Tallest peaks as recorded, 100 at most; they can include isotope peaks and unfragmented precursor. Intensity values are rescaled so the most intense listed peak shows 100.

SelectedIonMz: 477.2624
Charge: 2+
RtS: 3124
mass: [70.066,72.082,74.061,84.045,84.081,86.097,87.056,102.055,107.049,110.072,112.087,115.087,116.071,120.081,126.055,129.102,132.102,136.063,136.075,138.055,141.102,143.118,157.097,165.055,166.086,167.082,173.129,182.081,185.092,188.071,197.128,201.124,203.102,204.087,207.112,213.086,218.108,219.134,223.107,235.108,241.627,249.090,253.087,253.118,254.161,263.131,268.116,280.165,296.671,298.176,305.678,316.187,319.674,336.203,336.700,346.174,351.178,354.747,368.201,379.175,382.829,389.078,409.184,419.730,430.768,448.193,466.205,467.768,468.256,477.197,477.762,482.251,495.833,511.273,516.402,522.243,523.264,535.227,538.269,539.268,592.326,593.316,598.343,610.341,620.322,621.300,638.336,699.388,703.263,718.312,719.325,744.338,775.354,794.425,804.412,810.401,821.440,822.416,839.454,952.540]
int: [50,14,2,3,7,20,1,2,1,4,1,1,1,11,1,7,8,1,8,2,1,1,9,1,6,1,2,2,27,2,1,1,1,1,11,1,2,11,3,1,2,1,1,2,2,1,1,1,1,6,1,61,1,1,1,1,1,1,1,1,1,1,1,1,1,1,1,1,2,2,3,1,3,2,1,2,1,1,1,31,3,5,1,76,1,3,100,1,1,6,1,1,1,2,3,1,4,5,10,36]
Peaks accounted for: [(132.102, "y1"), (219.134, "y2"), (316.187, "y3"), (254.161, "b2"), (368.201, "b3"), (482.251, "b4"), (241.627, "b4²⁺"), (539.268, "b5"), (638.336, "b6"), (319.674, "b6²⁺"), (822.416, "b8"), (201.124, "y2-H2O"), (298.176, "y3-H2O"), (351.178, "b3-NH3"), (522.243, "b5-NH3"), (620.322, "b6-H2O"), (804.412, "b8-H2O"), (511.273, "a5"), (610.341, "a6"), (794.425, "a8"), (468.256, "parent-H2O²⁺"), (129.102, "internal GV-CO"), (157.097, "internal GV"), (167.082, "internal PS-H2O"), (185.092, "internal PS"), (197.128, "internal VP"), (70.066, "P immonium"), (72.082, "V immonium"), (86.097, "L/I immonium"), (87.056, "N immonium"), (112.087, "R-NH3 immonium")]
Suggested sequence: RPNNGVPSL
Certainty: 0.99
Could also be: none close
Modifications: none; Monoisotopic mass: 952.5090 Da; Error: +1.3 ppm; Matched intensity: 73%; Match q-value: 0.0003; Observed mass: 952.510 Da; Residues the ladder does not order: R1-P2

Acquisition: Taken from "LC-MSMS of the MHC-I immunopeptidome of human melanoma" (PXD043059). Origin (species): Homo sapiens. Conditions of this sample: extract: MHC class I immunoprecipitated peptides. The peptides were analyzed without enzymatic digestion. Measured on orbitrap.